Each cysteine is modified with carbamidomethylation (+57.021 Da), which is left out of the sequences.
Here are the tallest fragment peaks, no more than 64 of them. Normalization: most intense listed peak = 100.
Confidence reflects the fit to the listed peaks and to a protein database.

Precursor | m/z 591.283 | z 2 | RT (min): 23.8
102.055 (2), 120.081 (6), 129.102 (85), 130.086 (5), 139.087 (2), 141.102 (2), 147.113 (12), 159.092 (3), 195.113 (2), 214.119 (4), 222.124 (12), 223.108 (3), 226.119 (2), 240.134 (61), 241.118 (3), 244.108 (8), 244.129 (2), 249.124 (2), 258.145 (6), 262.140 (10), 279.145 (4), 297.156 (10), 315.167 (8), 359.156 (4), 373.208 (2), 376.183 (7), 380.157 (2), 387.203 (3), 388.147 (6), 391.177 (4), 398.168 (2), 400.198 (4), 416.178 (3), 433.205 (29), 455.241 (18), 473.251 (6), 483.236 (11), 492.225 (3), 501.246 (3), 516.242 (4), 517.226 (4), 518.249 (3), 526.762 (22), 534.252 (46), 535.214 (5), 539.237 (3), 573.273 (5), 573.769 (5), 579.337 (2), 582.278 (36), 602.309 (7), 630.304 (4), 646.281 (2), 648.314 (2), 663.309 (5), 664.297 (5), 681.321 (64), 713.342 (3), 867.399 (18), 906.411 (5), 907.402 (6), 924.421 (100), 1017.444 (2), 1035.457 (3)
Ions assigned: {"147.11": "y(1)", "262.14": "y(2)", "376.18": "y(3)", "433.21": "y(4)", "534.25": "y(5)", "681.32": "y(6)", "867.40": "y(7)", "924.42": "y(8)", "526.76": "y(9)++", "258.15": "b(2)", "315.17": "b(3)", "501.25": "b(4)", "648.31": "b(5)", "1035.46": "b(9)", "129.10": "y(1)-H2O", "130.09": "y(1)-NH3", "244.13": "y(2)-H2O", "359.16": "y(3)-NH3", "416.18": "y(4)-NH3", "516.24": "y(5)-H2O", "517.23": "y(5)-NH3", "663.31": "y(6)-H2O", "664.30": "y(6)-NH3", "906.41": "y(8)-H2O", "907.40": "y(8)-NH3", "518.25": "y(9)-NH3++", "240.13": "b(2)-H2O", "241.12": "b(2)-NH3", "297.16": "b(3)-H2O", "483.24": "b(4)-H2O", "630.30": "b(5)-H2O", "1017.44": "b(9)-H2O", "102.06": "a(1)", "473.25": "a(4)", "582.28": "prec-H2O++", "244.11": "internal GW", "249.12": "internal FT", "388.15": "internal TGND", "391.18": "internal GWF", "492.23": "internal GWFT", "120.08": "F immonium", "159.09": "W immonium"}
Top hit: EKGWFTGNDK
Confidence: 0.99
Modifications: none | Calculated mass: 1180.5513 Da | Explained intensity: 87% | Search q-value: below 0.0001

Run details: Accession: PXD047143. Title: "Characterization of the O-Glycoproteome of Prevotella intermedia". Species sampled: Prevotella intermedia ATCC 25611 = DSM 20706. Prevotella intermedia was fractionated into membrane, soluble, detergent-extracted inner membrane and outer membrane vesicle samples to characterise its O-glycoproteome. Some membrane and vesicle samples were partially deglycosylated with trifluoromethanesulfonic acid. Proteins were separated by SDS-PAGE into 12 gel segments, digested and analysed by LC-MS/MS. The sample: strain: ATCC 25611. Digestion was done with trypsin. Spectrometer: Orbitrap Fusion Lumos.